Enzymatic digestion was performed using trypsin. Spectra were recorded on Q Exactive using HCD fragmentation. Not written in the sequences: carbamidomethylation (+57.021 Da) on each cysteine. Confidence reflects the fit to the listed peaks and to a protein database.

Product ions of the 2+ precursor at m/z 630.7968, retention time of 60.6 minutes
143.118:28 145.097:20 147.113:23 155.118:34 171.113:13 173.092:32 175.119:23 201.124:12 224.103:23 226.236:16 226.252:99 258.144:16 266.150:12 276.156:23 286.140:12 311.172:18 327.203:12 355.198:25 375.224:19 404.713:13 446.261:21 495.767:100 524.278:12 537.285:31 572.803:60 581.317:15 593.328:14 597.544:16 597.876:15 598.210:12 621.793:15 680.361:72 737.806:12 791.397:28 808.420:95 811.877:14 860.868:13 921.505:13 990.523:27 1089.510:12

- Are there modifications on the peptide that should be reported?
  Yes. What should be reported: phosphorylation on S3.

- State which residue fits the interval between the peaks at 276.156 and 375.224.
  Taking the difference yields 99.068, in agreement with valine (V), residue mass 99.068.

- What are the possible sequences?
  ATS[Phospho]IQSFAVEK
Confidence: 99%

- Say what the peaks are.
  143.12: internal-AV-CO, 145.10: a2, 147.11: y1, 171.11: internal-AV, 173.09: b2, 258.14: y2-H2O, 276.16: y2, 355.20: b4-H3PO4, 375.22: y3, 404.71: y7++, 446.26: y4, 495.77: y9-H3PO4++, 593.33: y5, 621.79: parent-H2O++, 680.36: y6, 791.40: y7-NH3, 808.42: y7, 921.51: y8, 990.52: y9-H3PO4